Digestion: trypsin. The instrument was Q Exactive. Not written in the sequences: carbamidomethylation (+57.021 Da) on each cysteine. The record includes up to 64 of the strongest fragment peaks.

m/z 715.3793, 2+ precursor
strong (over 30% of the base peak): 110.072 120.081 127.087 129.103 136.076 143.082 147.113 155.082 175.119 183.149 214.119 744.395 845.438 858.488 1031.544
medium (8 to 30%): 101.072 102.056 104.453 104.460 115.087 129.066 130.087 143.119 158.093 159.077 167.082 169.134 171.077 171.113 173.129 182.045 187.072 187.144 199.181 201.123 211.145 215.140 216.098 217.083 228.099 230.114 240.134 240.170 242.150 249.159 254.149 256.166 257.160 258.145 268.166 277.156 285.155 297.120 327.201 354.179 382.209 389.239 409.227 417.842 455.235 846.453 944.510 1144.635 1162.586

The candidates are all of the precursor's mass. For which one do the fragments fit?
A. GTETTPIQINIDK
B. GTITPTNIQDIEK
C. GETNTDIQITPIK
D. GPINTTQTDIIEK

GPINTTQTDIIEK (D). b and y ions matched to peaks: 2 for A, 3 for B, 2 for C and 7 for D.

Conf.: confident
Peak assignments: 101.072 imm Q | 102.056 imm E | 127.087 a2 | 129.103 y1-H2O | 130.087 y1-NH3 | 147.113 y1 | 155.082 b2 | 240.170 a3 | 258.145 y2-H2O | 268.166 b3 | 382.209 b4 | 389.239 y3 | 846.453 y7 | 1162.586 y10